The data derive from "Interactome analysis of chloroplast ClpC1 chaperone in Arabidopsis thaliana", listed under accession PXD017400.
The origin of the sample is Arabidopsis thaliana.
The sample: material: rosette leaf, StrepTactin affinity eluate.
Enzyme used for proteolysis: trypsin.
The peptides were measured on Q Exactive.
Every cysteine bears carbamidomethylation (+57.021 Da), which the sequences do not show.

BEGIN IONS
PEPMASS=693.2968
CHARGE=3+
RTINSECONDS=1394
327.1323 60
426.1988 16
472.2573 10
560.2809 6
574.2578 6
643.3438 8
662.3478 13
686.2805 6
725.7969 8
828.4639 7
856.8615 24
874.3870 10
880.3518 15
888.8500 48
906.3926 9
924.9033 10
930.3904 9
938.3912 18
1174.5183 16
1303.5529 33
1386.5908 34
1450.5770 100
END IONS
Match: KKDEEEDNWEM(ox)PGGDVPS
Estimated confidence: 90%
Other contenders: none in contention
Modified residues: oxidation on M11; Monoisotopic mass: 2076.8582 Da; Precursor error: +5.0 ppm; Share of listed intensity explained: 77%; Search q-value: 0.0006; Neutral mass: 2076.869 Da; Order not fixed by the main ion series: K1-D7, N8-W9, P12-D15, P17-S18
Ion assignments:
ion	m/z
int PGGD	327.1323
int PGGDV	426.1988
b11 2+	725.7969
b7	874.3870
b15-NH3 2+	880.3518
b15 2+	888.8500
b16 2+	938.3912
b9	1174.5183
b10	1303.5529
b11-CH4SO	1386.5908
b11	1450.5770